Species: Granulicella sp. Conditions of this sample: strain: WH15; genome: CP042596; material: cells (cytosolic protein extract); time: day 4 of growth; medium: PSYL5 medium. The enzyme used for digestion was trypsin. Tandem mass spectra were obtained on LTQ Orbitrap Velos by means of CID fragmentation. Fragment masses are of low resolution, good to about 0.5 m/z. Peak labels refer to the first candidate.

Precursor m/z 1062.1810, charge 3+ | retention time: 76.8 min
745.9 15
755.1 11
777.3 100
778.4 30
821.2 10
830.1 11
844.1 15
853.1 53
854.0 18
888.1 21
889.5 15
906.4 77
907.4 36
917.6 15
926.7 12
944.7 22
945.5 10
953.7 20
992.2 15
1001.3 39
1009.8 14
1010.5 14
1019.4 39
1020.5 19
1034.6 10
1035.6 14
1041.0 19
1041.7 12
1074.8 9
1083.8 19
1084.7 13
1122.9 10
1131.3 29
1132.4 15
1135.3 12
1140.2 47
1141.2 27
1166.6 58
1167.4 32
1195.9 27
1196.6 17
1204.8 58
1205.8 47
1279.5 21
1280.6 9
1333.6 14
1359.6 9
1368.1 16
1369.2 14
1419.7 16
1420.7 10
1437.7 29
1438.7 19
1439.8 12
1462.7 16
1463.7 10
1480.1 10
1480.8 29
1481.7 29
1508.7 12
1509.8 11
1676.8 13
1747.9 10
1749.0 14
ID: no reliable match